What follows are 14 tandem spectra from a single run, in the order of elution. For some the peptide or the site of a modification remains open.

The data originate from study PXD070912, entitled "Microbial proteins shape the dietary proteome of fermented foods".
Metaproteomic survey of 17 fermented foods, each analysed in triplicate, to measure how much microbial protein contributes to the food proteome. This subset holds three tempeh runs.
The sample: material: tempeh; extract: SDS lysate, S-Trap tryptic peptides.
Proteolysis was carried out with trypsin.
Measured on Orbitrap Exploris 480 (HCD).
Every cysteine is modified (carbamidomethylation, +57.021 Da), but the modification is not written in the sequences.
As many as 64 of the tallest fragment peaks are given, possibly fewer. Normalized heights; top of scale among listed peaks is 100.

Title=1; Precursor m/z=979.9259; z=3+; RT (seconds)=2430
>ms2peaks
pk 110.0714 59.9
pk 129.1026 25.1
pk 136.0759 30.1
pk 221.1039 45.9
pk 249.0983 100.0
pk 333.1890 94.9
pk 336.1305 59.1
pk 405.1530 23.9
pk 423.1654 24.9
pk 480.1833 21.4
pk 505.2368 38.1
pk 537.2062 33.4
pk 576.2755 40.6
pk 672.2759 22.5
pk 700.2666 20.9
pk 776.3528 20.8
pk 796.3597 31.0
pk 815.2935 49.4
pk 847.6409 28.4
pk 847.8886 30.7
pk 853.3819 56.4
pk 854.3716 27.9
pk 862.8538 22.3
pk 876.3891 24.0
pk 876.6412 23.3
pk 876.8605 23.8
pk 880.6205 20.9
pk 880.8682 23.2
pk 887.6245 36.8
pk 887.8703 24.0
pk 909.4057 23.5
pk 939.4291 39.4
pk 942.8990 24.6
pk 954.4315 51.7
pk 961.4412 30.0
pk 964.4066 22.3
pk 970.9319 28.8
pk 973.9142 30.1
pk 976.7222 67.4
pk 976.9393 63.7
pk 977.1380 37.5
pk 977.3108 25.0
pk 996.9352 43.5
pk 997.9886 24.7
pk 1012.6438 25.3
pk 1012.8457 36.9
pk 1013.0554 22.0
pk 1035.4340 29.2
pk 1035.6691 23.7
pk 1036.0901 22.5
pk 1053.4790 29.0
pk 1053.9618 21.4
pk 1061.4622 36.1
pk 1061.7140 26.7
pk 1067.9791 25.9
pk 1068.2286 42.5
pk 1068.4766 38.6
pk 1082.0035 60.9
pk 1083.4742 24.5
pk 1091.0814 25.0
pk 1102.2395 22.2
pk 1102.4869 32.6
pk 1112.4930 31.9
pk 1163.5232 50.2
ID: no peptide assigned
Measured neutral mass: 2936.756 Da

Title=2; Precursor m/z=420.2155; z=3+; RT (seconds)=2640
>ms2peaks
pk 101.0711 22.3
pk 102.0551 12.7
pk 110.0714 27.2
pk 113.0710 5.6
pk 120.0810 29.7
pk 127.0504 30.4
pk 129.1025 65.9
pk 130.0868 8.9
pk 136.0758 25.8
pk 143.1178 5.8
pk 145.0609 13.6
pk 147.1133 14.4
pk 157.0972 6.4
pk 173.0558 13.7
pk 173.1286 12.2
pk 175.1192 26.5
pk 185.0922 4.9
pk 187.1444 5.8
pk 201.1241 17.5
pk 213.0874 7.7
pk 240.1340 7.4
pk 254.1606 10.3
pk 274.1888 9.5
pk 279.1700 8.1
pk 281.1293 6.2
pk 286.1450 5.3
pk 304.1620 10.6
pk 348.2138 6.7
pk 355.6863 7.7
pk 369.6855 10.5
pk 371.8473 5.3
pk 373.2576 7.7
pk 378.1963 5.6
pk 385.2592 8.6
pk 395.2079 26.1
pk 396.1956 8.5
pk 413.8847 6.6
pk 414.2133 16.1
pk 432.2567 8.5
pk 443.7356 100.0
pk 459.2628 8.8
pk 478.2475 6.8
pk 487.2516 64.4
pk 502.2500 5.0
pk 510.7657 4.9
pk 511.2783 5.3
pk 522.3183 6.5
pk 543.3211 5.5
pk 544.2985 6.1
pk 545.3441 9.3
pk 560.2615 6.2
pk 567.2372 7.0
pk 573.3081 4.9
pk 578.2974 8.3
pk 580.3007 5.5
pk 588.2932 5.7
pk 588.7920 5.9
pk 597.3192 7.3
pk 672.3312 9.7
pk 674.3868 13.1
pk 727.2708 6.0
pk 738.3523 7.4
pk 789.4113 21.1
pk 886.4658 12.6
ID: GDLSPDELKER
Estimated probability: 0.99
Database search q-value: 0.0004; Measured neutral mass: 1257.625 Da
Fragment ions:
y7(2+): 443.7356
y8(2+): 487.2516
y1: 175.1192
y6(2+): 395.2079
y6: 789.4113
internal-LS: 201.1241
precursor-18(3+): 414.2133
b2: 173.0558
a2: 145.0609
y5: 674.3868
imm E: 102.0551
y7: 886.4658
internal-LS-28: 173.1286
y2: 304.1620
y4: 545.3441
y3: 432.2567
internal-PD: 213.0874
b6-18: 567.2372
internal-SP-28: 157.0972
internal-SP: 185.0922

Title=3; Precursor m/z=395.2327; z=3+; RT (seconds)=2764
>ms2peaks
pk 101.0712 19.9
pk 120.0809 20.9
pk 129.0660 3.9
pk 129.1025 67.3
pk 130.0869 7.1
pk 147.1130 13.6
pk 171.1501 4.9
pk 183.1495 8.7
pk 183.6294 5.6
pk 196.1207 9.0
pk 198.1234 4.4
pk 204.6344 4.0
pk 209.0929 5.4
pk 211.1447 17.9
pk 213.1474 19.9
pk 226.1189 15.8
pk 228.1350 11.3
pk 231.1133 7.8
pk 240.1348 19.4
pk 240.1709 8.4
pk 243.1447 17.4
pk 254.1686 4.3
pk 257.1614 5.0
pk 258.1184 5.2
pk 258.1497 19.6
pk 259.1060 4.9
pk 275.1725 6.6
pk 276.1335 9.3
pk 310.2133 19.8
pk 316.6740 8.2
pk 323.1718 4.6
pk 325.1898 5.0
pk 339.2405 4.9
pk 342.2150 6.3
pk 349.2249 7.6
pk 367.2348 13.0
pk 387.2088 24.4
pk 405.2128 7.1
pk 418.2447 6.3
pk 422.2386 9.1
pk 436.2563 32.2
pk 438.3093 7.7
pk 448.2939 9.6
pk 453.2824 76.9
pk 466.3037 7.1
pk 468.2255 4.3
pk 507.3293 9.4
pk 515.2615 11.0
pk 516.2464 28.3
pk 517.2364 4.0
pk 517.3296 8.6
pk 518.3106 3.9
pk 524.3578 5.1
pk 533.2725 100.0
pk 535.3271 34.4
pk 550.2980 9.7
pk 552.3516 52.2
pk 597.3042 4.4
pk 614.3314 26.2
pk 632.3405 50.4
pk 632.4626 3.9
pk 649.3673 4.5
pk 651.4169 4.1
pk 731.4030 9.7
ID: KNPISQGGGVVK
Estimated probability: 0.55
Measured neutral mass: 1182.676 Da
Fragment ions:
b4: 453.2824
y1-18: 129.1025
b4-17: 436.2563
imm Q: 101.0712
b2: 243.1447
b2-17: 226.1189
y1: 147.1130
y8: 731.4030
y1-17: 130.0869
b3-17: 323.1718

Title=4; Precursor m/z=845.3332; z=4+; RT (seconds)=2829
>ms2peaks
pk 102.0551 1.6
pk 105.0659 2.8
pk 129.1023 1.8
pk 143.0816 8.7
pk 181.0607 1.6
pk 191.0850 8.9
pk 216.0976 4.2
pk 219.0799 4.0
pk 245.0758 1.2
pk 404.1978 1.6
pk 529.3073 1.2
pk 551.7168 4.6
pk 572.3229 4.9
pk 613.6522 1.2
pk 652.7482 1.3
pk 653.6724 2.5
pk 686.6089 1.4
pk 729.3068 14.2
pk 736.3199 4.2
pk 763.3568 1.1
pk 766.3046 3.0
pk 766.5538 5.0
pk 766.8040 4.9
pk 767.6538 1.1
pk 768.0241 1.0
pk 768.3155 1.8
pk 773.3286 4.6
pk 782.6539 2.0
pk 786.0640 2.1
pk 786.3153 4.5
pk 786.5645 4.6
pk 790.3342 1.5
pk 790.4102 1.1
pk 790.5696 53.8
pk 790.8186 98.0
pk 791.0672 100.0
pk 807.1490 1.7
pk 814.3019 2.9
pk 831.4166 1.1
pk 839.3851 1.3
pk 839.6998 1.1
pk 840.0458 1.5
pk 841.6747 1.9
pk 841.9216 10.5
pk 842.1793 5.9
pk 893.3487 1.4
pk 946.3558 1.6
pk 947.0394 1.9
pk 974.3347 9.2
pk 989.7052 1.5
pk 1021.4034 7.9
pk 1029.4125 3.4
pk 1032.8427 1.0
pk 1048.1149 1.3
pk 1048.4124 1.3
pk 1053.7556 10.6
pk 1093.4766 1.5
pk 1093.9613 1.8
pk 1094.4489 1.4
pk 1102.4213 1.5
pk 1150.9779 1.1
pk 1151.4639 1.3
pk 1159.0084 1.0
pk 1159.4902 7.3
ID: no reliable match
Measured neutral mass: 3377.304 Da

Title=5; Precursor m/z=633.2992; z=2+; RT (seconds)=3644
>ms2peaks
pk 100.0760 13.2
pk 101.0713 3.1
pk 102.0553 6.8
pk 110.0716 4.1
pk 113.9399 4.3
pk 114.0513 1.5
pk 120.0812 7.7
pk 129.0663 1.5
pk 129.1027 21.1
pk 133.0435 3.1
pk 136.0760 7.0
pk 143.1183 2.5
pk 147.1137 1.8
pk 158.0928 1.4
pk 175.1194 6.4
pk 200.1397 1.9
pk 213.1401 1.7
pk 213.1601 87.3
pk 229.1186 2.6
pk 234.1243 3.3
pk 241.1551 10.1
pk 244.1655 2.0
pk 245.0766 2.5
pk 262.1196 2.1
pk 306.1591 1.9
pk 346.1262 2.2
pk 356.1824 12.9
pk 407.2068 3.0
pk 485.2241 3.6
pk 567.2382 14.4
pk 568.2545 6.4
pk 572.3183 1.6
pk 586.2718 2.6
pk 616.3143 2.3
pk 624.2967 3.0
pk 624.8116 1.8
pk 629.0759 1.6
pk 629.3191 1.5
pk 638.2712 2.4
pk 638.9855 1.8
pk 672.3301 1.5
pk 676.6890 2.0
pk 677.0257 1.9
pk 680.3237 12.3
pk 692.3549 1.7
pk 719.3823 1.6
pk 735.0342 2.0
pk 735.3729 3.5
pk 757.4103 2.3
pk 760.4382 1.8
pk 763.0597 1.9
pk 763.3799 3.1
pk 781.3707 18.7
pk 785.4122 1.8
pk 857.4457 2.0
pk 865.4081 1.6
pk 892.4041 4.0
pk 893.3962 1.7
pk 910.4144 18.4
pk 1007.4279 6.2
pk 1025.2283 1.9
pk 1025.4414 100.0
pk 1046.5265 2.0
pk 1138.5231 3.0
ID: unidentified
Measured neutral mass: 1264.584 Da

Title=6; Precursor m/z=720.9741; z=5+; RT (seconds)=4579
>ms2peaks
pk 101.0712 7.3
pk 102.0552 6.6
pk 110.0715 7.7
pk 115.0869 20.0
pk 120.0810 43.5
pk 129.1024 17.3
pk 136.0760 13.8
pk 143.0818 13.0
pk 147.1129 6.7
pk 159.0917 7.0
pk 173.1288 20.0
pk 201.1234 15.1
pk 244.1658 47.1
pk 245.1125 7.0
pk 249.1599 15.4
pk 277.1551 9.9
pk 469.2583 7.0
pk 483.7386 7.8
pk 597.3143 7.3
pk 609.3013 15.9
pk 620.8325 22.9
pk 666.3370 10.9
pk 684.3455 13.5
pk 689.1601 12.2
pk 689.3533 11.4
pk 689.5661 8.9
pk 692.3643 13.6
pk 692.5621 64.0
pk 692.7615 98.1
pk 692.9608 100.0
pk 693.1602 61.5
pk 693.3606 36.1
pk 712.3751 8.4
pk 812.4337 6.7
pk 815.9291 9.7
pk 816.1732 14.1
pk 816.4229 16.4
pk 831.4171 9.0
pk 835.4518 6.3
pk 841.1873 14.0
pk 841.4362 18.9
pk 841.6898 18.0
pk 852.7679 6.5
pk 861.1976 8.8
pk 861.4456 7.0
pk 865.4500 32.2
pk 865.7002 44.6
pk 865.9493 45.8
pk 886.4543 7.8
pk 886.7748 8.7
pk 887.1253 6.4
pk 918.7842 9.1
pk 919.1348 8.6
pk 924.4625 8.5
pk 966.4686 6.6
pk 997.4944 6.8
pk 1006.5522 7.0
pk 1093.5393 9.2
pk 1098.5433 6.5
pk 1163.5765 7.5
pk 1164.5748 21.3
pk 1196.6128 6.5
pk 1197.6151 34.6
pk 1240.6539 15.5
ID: unidentified
Measured neutral mass: 3599.834 Da

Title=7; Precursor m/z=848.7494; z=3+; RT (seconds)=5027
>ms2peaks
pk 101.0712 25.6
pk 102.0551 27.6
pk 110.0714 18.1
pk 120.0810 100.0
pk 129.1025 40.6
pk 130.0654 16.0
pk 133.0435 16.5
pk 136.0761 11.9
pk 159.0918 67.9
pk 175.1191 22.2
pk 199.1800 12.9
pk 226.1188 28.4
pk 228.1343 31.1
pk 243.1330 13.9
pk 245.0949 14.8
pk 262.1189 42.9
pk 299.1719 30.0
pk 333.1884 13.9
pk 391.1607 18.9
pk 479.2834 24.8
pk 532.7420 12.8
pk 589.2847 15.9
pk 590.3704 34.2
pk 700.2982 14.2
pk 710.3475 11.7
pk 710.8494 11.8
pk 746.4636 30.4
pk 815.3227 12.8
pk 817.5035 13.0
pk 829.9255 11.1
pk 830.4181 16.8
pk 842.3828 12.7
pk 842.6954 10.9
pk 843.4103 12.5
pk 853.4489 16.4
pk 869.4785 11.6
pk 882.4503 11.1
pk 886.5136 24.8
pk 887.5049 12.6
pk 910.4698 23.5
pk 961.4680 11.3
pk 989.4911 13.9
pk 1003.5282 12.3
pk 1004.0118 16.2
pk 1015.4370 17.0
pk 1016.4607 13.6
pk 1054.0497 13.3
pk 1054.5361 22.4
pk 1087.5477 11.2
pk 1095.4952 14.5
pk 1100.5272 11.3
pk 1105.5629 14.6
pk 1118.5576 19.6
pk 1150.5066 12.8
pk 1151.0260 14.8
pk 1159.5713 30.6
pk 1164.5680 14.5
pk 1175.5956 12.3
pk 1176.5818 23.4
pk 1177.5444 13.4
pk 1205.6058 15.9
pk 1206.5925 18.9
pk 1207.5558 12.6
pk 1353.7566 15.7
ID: no peptide assigned
Measured neutral mass: 2543.226 Da

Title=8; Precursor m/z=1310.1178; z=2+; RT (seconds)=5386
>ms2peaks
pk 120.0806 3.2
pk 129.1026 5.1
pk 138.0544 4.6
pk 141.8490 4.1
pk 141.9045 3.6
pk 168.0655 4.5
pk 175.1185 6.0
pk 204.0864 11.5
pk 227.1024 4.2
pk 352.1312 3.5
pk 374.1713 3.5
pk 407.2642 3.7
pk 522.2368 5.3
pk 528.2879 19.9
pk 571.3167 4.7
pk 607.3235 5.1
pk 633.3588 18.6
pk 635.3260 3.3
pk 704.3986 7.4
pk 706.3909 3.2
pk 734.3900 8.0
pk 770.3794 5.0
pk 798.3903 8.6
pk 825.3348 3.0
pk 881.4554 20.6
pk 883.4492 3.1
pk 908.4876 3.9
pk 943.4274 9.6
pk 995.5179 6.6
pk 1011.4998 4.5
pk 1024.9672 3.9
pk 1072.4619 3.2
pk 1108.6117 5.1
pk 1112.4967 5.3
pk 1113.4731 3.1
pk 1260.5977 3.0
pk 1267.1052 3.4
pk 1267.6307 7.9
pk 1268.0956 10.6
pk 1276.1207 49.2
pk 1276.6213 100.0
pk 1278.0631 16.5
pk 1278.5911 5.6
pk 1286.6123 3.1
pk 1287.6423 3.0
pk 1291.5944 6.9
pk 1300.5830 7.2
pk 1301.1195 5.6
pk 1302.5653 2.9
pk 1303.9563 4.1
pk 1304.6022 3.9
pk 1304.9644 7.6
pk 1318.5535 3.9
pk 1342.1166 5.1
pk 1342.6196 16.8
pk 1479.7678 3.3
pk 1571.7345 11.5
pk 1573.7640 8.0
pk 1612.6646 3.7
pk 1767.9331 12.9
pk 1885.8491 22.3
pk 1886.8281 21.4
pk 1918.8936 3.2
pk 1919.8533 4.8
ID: unidentified
Measured neutral mass: 2618.221 Da

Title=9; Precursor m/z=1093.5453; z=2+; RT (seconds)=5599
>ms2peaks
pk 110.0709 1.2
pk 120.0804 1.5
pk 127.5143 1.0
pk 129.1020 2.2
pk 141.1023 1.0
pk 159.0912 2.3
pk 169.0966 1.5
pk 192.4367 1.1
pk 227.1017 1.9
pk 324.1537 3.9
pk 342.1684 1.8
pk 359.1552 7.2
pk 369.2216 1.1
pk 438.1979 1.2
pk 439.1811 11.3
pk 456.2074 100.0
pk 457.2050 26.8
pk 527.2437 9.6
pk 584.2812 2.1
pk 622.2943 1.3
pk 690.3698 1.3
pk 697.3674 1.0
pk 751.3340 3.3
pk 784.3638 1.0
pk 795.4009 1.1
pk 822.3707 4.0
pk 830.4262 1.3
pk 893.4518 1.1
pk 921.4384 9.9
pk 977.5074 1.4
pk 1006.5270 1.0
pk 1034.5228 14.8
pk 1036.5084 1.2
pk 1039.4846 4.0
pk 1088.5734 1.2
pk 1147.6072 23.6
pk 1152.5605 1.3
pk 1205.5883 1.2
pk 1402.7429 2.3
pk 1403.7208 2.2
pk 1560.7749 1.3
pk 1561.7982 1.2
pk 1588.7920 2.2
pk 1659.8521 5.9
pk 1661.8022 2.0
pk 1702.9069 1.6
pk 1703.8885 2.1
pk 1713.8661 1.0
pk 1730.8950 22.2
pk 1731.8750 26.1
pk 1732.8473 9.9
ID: no confident match
Measured neutral mass: 2185.076 Da

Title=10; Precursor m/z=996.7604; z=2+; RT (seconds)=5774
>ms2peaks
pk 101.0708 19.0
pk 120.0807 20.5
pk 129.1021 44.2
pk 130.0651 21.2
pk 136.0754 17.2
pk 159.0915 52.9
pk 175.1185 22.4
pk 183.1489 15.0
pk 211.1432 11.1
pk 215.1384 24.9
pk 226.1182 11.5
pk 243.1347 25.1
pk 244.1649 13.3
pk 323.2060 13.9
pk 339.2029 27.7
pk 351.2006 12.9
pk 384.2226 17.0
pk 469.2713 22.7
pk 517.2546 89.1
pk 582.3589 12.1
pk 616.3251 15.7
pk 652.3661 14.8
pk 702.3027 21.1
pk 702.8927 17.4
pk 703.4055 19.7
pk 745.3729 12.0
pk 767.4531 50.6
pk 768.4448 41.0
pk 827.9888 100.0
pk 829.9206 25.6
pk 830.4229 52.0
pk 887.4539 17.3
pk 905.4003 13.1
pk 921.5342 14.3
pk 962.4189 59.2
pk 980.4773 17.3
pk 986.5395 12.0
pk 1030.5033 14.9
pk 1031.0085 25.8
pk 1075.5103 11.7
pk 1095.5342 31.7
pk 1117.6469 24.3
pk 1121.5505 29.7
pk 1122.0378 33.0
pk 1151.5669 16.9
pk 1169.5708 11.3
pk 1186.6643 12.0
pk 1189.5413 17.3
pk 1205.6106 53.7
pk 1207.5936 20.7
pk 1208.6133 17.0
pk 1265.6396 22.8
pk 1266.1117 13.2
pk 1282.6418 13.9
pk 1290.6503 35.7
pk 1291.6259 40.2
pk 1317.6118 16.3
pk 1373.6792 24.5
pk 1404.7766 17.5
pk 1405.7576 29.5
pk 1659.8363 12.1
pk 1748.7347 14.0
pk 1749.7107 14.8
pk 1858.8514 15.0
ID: no confident match
Measured neutral mass: 1991.506 Da
Seems to contain ions of: GIRVNGVAPGPVWTPIQPASKPAEMIQNLGCEVPMNR, 4+, precursor 996.76. Ions: y1 175.1185, y4 517.2546, y5 616.3251, b8 767.4531, y7 905.4003, y8 962.4189, b12 1117.6469, y10 1189.5413, y11 1317.6118, b14 1404.7766, y16 1858.8514

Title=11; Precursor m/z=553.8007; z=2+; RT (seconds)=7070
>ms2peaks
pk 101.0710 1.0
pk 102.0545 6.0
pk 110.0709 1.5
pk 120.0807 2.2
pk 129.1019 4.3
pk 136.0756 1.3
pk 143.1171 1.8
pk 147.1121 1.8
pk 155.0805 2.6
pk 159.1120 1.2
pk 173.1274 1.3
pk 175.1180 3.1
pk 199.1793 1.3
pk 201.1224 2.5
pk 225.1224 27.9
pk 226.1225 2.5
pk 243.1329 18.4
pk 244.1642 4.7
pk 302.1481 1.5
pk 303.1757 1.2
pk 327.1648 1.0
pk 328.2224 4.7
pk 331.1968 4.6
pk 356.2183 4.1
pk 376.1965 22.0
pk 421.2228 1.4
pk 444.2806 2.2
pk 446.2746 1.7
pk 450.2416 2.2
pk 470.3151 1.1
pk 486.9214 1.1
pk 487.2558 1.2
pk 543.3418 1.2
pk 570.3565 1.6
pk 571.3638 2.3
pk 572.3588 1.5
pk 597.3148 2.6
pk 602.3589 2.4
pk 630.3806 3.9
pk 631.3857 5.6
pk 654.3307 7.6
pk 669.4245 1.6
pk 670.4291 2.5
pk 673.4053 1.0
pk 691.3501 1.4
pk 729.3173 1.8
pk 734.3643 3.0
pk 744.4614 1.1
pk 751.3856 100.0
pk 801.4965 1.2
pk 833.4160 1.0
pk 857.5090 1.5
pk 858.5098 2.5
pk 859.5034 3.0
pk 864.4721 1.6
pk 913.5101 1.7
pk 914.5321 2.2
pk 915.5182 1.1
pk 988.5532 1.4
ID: [Acetyl]-SLIPGFFGAR
Estimated probability: 0.95
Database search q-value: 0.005; Measured neutral mass: 1105.587 Da
Fragment ions:
y7: 751.3856
b2-18: 225.1224
y7(2+): 376.1965
b2: 243.1329
y6: 654.3307
a1: 102.0545
a3: 328.2224
b3: 356.2183
y1: 175.1180
y7-17: 734.3643
internal-PG: 155.0805
y5: 597.3148
imm F: 120.0807
y4: 450.2416
y8: 864.4721
internal-PGF: 302.1481
y3: 303.1757
Probably co-isolated: KQIVTVEGGLSVISPK, 3+, precursor 552.33. Ions: y1 147.1121, y2 244.1642, y3 331.1968, y4 444.2806, b5 570.3565, y6 630.3806, b6 669.4245, y9 857.5090

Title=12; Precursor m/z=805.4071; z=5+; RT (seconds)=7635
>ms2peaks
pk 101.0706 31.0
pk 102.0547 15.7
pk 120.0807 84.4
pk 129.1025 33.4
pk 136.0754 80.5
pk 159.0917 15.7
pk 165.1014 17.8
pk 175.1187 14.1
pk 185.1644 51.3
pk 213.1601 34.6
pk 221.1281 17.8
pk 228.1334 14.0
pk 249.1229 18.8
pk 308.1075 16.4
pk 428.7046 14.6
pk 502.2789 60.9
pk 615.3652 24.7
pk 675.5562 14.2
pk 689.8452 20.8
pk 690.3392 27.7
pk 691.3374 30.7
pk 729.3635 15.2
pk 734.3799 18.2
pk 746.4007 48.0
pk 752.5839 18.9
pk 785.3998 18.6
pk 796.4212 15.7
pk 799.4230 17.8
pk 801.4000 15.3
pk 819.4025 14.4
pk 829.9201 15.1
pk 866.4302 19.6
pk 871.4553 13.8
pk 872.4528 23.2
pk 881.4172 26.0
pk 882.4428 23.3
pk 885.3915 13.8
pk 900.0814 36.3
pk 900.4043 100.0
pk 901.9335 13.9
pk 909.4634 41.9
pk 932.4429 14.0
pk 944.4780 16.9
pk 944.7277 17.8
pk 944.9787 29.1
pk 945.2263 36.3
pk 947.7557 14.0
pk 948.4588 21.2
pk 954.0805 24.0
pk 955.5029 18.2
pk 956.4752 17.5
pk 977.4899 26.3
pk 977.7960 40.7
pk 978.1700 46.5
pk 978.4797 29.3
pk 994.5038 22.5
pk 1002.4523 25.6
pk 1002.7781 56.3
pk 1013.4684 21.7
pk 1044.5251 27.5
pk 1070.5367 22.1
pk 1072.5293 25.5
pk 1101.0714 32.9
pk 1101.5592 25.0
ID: FTFAGKDNIVSSLDNVAKELAFNYPSEMVNGVFDRK
Estimated probability: 0.60
Measured neutral mass: 4021.999 Da
Fragment ions:
imm F: 120.0807
imm Y: 136.0754
y1-18: 129.1025
y26(3+): 977.4899
b8: 881.4172
b30(3+): 1101.5592
b24(3+): 882.4428
b9: 994.5038
y25(3+): 948.4588
y12(2+): 689.8452
b2: 249.1229
a2: 221.1281
imm E: 102.0547
y14-18(2+): 819.4025
y15(2+): 901.9335

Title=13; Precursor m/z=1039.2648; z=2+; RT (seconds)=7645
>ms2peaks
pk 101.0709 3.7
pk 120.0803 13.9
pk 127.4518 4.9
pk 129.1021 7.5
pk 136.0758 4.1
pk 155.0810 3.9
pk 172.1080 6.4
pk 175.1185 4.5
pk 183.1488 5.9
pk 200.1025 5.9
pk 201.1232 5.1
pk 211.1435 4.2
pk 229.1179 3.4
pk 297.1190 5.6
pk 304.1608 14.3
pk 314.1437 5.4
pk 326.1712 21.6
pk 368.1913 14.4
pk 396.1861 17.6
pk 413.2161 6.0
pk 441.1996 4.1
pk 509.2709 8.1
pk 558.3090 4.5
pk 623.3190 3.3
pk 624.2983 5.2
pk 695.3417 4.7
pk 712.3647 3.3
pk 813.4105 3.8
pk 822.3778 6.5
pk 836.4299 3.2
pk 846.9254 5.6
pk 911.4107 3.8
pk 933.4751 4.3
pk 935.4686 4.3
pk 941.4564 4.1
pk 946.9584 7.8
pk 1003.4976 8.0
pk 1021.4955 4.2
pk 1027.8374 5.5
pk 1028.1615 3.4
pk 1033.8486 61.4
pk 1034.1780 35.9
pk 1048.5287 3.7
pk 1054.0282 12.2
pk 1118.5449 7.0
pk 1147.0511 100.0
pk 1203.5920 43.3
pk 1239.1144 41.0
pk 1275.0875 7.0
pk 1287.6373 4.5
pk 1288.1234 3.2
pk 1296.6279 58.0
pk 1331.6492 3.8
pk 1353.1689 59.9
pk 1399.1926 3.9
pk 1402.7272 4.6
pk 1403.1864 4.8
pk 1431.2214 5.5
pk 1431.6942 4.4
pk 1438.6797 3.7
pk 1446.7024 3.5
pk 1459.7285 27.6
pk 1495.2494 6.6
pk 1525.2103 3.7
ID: not identified
Measured neutral mass: 2076.515 Da

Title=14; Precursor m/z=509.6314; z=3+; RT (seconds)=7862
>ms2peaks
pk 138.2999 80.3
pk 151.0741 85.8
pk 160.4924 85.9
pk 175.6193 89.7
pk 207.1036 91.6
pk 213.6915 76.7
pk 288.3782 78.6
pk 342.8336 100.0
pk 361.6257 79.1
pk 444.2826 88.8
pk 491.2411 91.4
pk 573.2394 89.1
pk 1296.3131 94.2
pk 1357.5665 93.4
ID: IPDSINELKSLK[Acetyl]K
Estimated probability: 0.15
Close rivals: IPDSINELK[Acetyl]SLKK - 0.10; IPDSINELKSLKK[Acetyl] - 0.05
These differ only in where the modification sits.
Measured neutral mass: 1525.872 Da
Fragment ions for the first candidate:
y7(2+): 444.2826